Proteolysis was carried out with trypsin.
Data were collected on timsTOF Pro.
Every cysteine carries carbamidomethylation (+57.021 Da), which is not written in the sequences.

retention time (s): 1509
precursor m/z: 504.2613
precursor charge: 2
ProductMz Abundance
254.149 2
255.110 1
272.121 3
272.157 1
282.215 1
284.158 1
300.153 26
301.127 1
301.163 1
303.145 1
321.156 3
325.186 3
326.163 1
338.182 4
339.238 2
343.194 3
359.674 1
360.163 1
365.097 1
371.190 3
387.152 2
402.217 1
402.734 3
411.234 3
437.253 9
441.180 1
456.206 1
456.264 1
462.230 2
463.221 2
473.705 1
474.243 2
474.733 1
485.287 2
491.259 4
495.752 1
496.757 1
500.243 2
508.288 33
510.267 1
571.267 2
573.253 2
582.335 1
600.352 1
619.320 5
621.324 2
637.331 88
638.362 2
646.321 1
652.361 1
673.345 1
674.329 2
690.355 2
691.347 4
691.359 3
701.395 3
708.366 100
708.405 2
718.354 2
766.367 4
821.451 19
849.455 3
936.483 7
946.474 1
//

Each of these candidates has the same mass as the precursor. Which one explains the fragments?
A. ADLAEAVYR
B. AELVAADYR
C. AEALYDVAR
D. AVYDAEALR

A: ADLAEAVYR.

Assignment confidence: 99%
Peak annotations: a3 at 272.157, b3 at 300.153, y2-NH3 at 321.156, y2 at 338.182, b4 at 371.190, y7-H2O++ at 402.217, y7++ at 411.234, y3 at 437.253, int EAVY at 463.221, y4-NH3 at 491.259, p-NH3++ at 495.752, b5 at 500.243, y4 at 508.288, b6 at 571.267, y5-H2O at 619.320, y5 at 637.331, y6-H2O at 690.355, y6-NH3 at 691.347, y6 at 708.366, y7 at 821.451, y8 at 936.483